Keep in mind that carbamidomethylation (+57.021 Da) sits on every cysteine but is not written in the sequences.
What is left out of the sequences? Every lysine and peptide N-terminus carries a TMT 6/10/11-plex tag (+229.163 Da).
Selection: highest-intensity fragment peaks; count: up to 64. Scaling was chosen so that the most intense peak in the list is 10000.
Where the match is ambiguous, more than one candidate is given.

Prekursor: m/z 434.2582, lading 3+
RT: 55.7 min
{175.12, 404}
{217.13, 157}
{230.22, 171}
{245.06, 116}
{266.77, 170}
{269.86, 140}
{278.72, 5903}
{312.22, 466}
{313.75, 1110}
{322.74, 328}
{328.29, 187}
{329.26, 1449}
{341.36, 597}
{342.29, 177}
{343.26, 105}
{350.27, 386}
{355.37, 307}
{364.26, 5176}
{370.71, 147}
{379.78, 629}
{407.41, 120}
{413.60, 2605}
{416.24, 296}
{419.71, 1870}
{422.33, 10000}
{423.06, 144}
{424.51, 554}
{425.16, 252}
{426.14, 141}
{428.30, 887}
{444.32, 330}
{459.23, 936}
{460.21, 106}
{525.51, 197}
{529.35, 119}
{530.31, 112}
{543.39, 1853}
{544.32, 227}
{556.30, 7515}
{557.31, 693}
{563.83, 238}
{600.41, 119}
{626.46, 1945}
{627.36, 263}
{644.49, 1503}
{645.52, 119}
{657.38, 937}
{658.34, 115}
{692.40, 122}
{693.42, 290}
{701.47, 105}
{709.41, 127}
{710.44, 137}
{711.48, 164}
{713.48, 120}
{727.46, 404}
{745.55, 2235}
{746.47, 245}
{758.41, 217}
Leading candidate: LTVTTPFHR
Posterior probability: 99%
Modifications: only the fixed ones | Molecular formula: C57[13C]4H98N15[15N]O15 | Theoretical neutral mass: 1299.7502 Da | Error: +2.0 ppm | Share of listed intensity explained: 65% | Backbone bonds with an ion: 7 of 8 | Organism: Homo sapiens
What each peak is:
  175.12 y1
  278.72 y4 2+
  312.22 y2
  313.75 b4-H2O 2+
  322.74 b4 2+
  329.26 y5 2+
  364.26 b5-H2O 2+
  379.78 y6 2+
  416.24 a2
  428.30 prec-H2O 3+
  444.32 b2
  459.23 y3
  460.21 y3 M+1
  543.39 b3
  544.32 b3 M+1
  556.30 y4
  557.31 y4 M+1
  563.83 b8 2+
  626.46 b4-H2O
  627.36 b4-H2O M+1
  644.49 b4
  645.52 b4 M+1
  657.38 y5
  658.34 y5 M+1
  727.46 b5-H2O
  745.55 b5
  746.47 b5 M+1
  758.41 y6

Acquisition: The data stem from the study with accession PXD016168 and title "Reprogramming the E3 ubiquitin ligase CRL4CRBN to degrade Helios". The material is from Homo sapiens. The sample: run type: fraction series; strain: Jurkat; material: cells; health: T-cell acute lymphoblastic leukemia cell line; time: 4 hours; tmt channels: vehicle (DMSO) x3, ALV1 1 µM, ALV2 1 µM; fraction: 11. The digestion used trypsin. Mass spectrometer Orbitrap Fusion Lumos, fragmentation CID. MS2 resolution: low (0.5 m/z tolerance).